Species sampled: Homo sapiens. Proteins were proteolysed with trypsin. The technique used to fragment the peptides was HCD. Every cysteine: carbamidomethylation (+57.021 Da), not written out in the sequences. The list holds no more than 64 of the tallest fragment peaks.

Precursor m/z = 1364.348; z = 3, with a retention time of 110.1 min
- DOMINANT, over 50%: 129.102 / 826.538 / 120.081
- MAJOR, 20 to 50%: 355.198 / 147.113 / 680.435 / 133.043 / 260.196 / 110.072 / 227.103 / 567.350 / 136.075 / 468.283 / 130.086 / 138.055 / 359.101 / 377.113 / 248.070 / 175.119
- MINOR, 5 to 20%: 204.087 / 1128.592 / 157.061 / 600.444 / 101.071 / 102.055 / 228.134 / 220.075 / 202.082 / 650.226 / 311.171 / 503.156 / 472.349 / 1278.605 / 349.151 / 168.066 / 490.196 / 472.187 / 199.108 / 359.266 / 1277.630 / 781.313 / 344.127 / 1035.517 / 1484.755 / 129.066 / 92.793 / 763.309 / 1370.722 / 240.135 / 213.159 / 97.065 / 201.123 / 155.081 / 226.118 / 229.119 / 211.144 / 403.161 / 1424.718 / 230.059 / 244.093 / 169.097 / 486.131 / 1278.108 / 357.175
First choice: CSEGSFLLTTFPRPVTVEPMDQ[Deamidated]LDDEEGLPEKLVIK
Probability: 0.85
Chemical formula: C181H288N42O61S2
Calculated mass: 4090.0167 Da
Intensity explained: 57%
Neutral mass: 4090.022 Da
Matched peaks:
mz,ion
147.113,y1+
260.196,y2+
359.266,y3+
472.349,y4+
600.444,y5+
826.538,y7+
1035.517,y18++
248.070,b2+
377.113,b3+
781.313,b7+
129.102,y1-H2O+
130.086,y1-NH3+
230.059,b2-H2O+
359.101,b3-H2O+
503.156,b5-H2O+
650.226,b6-H2O+
763.309,b7-H2O+
133.043,a1+
220.075,a2+
344.127,int. PMD
355.198,int. PEK
468.283,int. LPEK
567.350,int. PEKLV
680.435,int. PEKLVI
102.055,E immonium
120.081,F immonium